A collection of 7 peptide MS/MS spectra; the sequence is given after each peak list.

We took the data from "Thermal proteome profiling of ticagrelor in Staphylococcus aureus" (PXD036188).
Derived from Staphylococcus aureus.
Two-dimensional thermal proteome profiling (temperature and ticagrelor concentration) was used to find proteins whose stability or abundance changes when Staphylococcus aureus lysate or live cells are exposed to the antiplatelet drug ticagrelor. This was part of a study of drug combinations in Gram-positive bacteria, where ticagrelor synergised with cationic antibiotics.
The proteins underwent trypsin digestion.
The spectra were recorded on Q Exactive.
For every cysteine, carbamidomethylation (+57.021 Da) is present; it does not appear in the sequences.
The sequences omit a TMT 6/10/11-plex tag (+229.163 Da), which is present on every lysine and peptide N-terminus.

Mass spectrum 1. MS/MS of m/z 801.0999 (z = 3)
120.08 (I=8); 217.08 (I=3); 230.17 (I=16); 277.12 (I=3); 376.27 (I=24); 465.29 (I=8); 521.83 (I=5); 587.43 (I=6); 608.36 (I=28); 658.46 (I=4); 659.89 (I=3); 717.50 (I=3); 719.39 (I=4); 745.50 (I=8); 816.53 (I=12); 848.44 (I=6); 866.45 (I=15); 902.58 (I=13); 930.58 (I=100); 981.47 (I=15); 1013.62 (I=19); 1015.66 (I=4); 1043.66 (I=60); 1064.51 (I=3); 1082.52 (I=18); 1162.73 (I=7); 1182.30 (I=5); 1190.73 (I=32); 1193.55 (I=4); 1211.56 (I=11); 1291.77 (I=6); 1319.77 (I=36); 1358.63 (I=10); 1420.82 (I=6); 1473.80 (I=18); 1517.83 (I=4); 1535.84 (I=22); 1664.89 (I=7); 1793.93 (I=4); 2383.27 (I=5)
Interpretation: KASANIFETDEETMK (confidence 0.99)
Error: -1.5 ppm; Cleavages seen: 13 of 14; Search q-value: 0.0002; Neutral mass: 2400.278 Da
Labelled peaks:
120.08 (I=8) Imm-F; 217.08 (I=3) int(TD); 230.17 (I=16) intact tag; 277.12 (I=3) int(FE); 376.27 (I=24) y1+; 465.29 (I=8) ?; 521.83 (I=5) ?; 587.43 (I=6) b1+; 608.36 (I=28) y3+; 658.46 (I=4) b2+; 659.89 (I=3) ?; 717.50 (I=3) a3+; 719.39 (I=4) y4-H2O+; 745.50 (I=8) b3+; 816.53 (I=12) b4+; 848.44 (I=6) y5-H2O+; 866.45 (I=15) y5+; 902.58 (I=13) a5+; 930.58 (I=100) b5+; 981.47 (I=15) y6+; 1013.62 (I=19) ?; 1015.66 (I=4) a6+; 1043.66 (I=60) b6+; 1064.51 (I=3) y7-H2O+; 1082.52 (I=18) y7+; 1162.73 (I=7) a7+; 1182.30 (I=5) ?; 1190.73 (I=32) b7+; 1193.55 (I=4) y8-H2O+; 1211.56 (I=11) y8+; 1291.77 (I=6) a8+; 1319.77 (I=36) b8+; 1358.63 (I=10) y9+; 1420.82 (I=6) b9+; 1473.80 (I=18) ?; 1517.83 (I=4) b10-H2O+; 1535.84 (I=22) b10+; 1664.89 (I=7) b11+; 1793.93 (I=4) b12+; 2383.27 (I=5) ?

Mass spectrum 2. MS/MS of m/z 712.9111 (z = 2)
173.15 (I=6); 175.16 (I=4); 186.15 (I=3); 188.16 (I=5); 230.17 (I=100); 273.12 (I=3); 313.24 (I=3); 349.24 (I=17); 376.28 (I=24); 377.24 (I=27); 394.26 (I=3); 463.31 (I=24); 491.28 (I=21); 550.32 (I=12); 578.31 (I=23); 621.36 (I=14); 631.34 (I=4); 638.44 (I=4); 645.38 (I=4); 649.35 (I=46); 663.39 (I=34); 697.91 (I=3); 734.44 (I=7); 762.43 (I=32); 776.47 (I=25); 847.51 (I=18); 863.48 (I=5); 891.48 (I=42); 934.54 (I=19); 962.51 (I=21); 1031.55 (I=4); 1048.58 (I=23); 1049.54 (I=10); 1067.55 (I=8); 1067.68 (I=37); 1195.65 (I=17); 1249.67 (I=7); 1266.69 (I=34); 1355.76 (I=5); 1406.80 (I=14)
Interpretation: FNSAIEASK (confidence 0.99)
Error: -0.0 ppm; Cleavages seen: 8 of 8; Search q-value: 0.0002; Organism: Staphylococcus aureus; Neutral mass: 1423.808 Da
Labelled peaks:
173.15 (I=6) ?; 175.16 (I=4) ?; 186.15 (I=3) ?; 188.16 (I=5) ?; 230.17 (I=100) intact tag; 273.12 (I=3) int(NSA); 313.24 (I=3) ?; 349.24 (I=17) a1+; 376.28 (I=24) y1+; 377.24 (I=27) b1+; 394.26 (I=3) ?; 463.31 (I=24) y2+; 491.28 (I=21) b2+; 550.32 (I=12) a3+; 578.31 (I=23) b3+; 621.36 (I=14) a4+; 631.34 (I=4) b4-H2O+; 638.44 (I=4) ?; 645.38 (I=4) y4-H2O+; 649.35 (I=46) b4+; 663.39 (I=34) y4+; 697.91 (I=3) ?; 734.44 (I=7) a5+; 762.43 (I=32) b5+; 776.47 (I=25) y5+; 847.51 (I=18) y6+; 863.48 (I=5) a6+; 891.48 (I=42) b6+; 934.54 (I=19) y7+; 962.51 (I=21) b7+; 1031.55 (I=4) ?; 1048.58 (I=23) y8+; 1049.54 (I=10) b8+; 1067.55 (I=8) ?; 1067.68 (I=37) ?; 1195.65 (I=17) ?; 1249.67 (I=7) ?; 1266.69 (I=34) ?; 1355.76 (I=5) ?; 1406.80 (I=14) ?

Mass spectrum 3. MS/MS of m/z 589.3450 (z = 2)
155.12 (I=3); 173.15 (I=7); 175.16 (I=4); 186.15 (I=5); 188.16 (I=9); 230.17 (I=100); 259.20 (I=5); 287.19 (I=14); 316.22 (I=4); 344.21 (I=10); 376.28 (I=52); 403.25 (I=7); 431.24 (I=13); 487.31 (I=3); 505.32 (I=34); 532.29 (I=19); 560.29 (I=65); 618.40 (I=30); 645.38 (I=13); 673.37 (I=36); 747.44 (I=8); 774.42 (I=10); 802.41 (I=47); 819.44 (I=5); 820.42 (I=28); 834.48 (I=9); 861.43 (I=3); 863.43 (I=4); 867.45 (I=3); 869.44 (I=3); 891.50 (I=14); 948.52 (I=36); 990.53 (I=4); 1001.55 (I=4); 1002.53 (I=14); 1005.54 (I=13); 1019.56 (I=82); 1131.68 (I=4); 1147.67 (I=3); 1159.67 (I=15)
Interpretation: GGSEIEK (confidence 0.99)
Error: -0.1 ppm; Cleavages seen: 6 of 6; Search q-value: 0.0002; Organism: Staphylococcus aureus; Neutral mass: 1176.675 Da
Labelled peaks:
155.12 (I=3) ?; 173.15 (I=7) ?; 175.16 (I=4) ?; 186.15 (I=5) ?; 188.16 (I=9) ?; 230.17 (I=100) intact tag; 259.20 (I=5) a1+; 287.19 (I=14) b1+; 316.22 (I=4) a2+; 344.21 (I=10) b2+; 376.28 (I=52) y1+; 403.25 (I=7) a3+; 431.24 (I=13) b3+; 487.31 (I=3) y2-H2O+; 505.32 (I=34) y2+; 532.29 (I=19) a4+; 560.29 (I=65) b4+; 618.40 (I=30) y3+; 645.38 (I=13) a5+; 673.37 (I=36) b5+; 747.44 (I=8) y4+; 774.42 (I=10) a6+; 802.41 (I=47) b6+; 819.44 (I=5) ?; 820.42 (I=28) ?; 834.48 (I=9) y5+; 861.43 (I=3) ?; 863.43 (I=4) ?; 867.45 (I=3) ?; 869.44 (I=3) ?; 891.50 (I=14) y6+; 948.52 (I=36) ?; 990.53 (I=4) ?; 1001.55 (I=4) ?; 1002.53 (I=14) ?; 1005.54 (I=13) ?; 1019.56 (I=82) ?; 1131.68 (I=4) ?; 1147.67 (I=3) ?; 1159.67 (I=15) ?

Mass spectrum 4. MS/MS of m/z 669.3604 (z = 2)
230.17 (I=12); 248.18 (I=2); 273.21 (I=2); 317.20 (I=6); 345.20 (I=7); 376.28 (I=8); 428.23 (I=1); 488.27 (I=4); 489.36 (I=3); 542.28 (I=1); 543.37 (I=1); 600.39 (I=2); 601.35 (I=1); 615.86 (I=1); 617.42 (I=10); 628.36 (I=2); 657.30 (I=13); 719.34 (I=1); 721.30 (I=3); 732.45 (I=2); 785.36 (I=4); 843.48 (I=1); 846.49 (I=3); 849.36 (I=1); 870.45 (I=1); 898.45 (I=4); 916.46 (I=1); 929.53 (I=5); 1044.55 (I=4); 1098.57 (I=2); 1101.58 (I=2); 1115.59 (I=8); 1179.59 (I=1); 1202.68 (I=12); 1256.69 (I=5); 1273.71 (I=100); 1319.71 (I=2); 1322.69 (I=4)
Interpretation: DM[Oxidation]NDQLK (confidence 0.99)
Error: +0.0 ppm; Cleavages seen: 6 of 6; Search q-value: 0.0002; Organism: Staphylococcus aureus; Neutral mass: 1336.706 Da
Labelled peaks:
230.17 (I=12) intact tag; 248.18 (I=2) ?; 273.21 (I=2) ?; 317.20 (I=6) a1+; 345.20 (I=7) b1+; 376.28 (I=8) y1+; 428.23 (I=1) b2-CH4SO+; 488.27 (I=4) ?; 489.36 (I=3) y2+; 542.28 (I=1) b3-CH4SO+; 543.37 (I=1) ?; 600.39 (I=2) y3-NH3+; 601.35 (I=1) ?; 615.86 (I=1) ?; 617.42 (I=10) y3+; 628.36 (I=2) ?; 657.30 (I=13) b4-CH4SO+; 719.34 (I=1) ?; 721.30 (I=3) b4+; 732.45 (I=2) y4+; 785.36 (I=4) b5-CH4SO+; 843.48 (I=1) ?; 846.49 (I=3) y5+; 849.36 (I=1) b5+; 870.45 (I=1) ?; 898.45 (I=4) b6-CH4SO+; 916.46 (I=1) ?; 929.53 (I=5) y6-CH4SO+; 1044.55 (I=4) ?; 1098.57 (I=2) ?; 1101.58 (I=2) ?; 1115.59 (I=8) ?; 1179.59 (I=1) ?; 1202.68 (I=12) ?; 1256.69 (I=5) ?; 1273.71 (I=100) ?; 1319.71 (I=2) ?; 1322.69 (I=4) ?

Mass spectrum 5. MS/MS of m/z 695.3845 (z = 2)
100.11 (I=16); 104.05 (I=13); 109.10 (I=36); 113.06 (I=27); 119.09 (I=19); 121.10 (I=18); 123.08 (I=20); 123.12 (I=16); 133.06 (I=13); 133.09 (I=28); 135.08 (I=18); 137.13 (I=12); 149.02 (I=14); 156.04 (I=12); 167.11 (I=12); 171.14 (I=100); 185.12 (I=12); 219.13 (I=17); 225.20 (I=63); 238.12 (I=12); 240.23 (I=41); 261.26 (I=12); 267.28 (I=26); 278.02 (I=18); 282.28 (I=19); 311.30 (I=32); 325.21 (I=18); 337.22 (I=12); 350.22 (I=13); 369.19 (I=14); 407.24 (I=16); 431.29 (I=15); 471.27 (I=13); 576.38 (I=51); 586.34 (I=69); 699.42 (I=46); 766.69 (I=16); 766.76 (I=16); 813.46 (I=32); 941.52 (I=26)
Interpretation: ENILNQVMSL (confidence 0.98)
Error: +0.6 ppm; Cleavages seen: 5 of 9; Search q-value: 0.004; Organism: Staphylococcus aureus; Neutral mass: 1388.754 Da
Labelled peaks:
100.11 (I=16) ?; 104.05 (I=13) Imm-M; 109.10 (I=36) ?; 113.06 (I=27) ?; 119.09 (I=19) ?; 121.10 (I=18) ?; 123.08 (I=20) ?; 123.12 (I=16) ?; 133.06 (I=13) ?; 133.09 (I=28) ?; 135.08 (I=18) ?; 137.13 (I=12) ?; 149.02 (I=14) ?; 156.04 (I=12) ?; 167.11 (I=12) ?; 171.14 (I=100) ?; 185.12 (I=12) ?; 219.13 (I=17) y2+; 225.20 (I=63) ?; 238.12 (I=12) ?; 240.23 (I=41) ?; 261.26 (I=12) ?; 267.28 (I=26) ?; 278.02 (I=18) ?; 282.28 (I=19) ?; 311.30 (I=32) ?; 325.21 (I=18) ?; 337.22 (I=12) ?; 350.22 (I=13) ?; 369.19 (I=14) ?; 407.24 (I=16) ?; 431.29 (I=15) ?; 471.27 (I=13) ?; 576.38 (I=51) ?; 586.34 (I=69) b3+; 699.42 (I=46) b4+; 766.69 (I=16) ?; 766.76 (I=16) ?; 813.46 (I=32) b5+; 941.52 (I=26) b6+

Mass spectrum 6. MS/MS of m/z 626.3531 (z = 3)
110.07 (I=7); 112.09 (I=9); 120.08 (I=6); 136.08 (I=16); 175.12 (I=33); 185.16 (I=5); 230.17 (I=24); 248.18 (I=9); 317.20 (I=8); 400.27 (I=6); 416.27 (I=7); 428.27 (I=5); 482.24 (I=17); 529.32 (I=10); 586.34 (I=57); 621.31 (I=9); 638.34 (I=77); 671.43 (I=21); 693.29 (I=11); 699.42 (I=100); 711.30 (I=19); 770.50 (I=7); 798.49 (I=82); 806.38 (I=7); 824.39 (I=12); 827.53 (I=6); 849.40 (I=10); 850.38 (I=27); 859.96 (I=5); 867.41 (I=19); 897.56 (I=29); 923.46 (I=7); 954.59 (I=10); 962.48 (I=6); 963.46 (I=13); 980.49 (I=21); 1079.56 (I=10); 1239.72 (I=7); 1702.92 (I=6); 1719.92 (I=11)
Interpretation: RGIEGLVVIGGDGSYR (confidence 0.90)
Error: +0.3 ppm; Cleavages seen: 6 of 15; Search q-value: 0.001; Organism: Staphylococcus aureus; Neutral mass: 1876.037 Da
Labelled peaks:
110.07 (I=7) ?; 112.09 (I=9) Imm-R-NH3; 120.08 (I=6) ?; 136.08 (I=16) Imm-Y; 175.12 (I=33) y1+; 185.16 (I=5) ?; 230.17 (I=24) intact tag; 248.18 (I=9) ?; 317.20 (I=8) ?; 400.27 (I=6) ?; 416.27 (I=7) ?; 428.27 (I=5) b6++; 482.24 (I=17) y4+; 529.32 (I=10) ?; 586.34 (I=57) ?; 621.31 (I=9) ?; 638.34 (I=77) ?; 671.43 (I=21) ?; 693.29 (I=11) y7-H2O+; 699.42 (I=100) ?; 711.30 (I=19) y7+; 770.50 (I=7) ?; 798.49 (I=82) ?; 806.38 (I=7) y8-H2O+; 824.39 (I=12) y8+; 827.53 (I=6) ?; 849.40 (I=10) ?; 850.38 (I=27) ?; 859.96 (I=5) ?; 867.41 (I=19) ?; 897.56 (I=29) ?; 923.46 (I=7) y9+; 954.59 (I=10) b7+; 962.48 (I=6) ?; 963.46 (I=13) ?; 980.49 (I=21) ?; 1079.56 (I=10) ?; 1239.72 (I=7) ?; 1702.92 (I=6) b15+; 1719.92 (I=11) ?

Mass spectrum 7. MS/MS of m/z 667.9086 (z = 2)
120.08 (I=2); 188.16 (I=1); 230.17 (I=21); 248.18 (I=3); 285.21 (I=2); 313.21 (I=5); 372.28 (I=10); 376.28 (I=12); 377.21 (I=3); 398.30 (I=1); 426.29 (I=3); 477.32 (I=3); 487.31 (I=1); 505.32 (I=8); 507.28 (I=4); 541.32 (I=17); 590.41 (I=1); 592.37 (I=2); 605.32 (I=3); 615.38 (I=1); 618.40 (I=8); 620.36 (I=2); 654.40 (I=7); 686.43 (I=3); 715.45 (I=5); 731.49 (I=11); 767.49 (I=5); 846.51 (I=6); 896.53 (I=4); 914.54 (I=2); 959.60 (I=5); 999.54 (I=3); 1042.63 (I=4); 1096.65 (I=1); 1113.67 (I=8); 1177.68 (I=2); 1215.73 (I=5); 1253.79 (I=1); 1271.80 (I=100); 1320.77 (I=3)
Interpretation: YNIPLEK (confidence 0.90)
Error: +1.1 ppm; Cleavages seen: 5 of 6; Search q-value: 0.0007; Organism: Staphylococcus aureus; Neutral mass: 1333.803 Da
Labelled peaks:
120.08 (I=2) ?; 188.16 (I=1) ?; 230.17 (I=21) intact tag; 248.18 (I=3) ?; 285.21 (I=2) ?; 313.21 (I=5) ?; 372.28 (I=10) ?; 376.28 (I=12) y1+; 377.21 (I=3) ?; 398.30 (I=1) ?; 426.29 (I=3) ?; 477.32 (I=3) ?; 487.31 (I=1) y2-H2O+; 505.32 (I=8) y2+; 507.28 (I=4) b2+; 541.32 (I=17) ?; 590.41 (I=1) ?; 592.37 (I=2) a3+; 605.32 (I=3) ?; 615.38 (I=1) ?; 618.40 (I=8) y3+; 620.36 (I=2) b3+; 654.40 (I=7) ?; 686.43 (I=3) ?; 715.45 (I=5) y4+; 731.49 (I=11) ?; 767.49 (I=5) ?; 846.51 (I=6) ?; 896.53 (I=4) ?; 914.54 (I=2) ?; 959.60 (I=5) ?; 999.54 (I=3) ?; 1042.63 (I=4) ?; 1096.65 (I=1) ?; 1113.67 (I=8) ?; 1177.68 (I=2) ?; 1215.73 (I=5) ?; 1253.79 (I=1) ?; 1271.80 (I=100) ?; 1320.77 (I=3) ?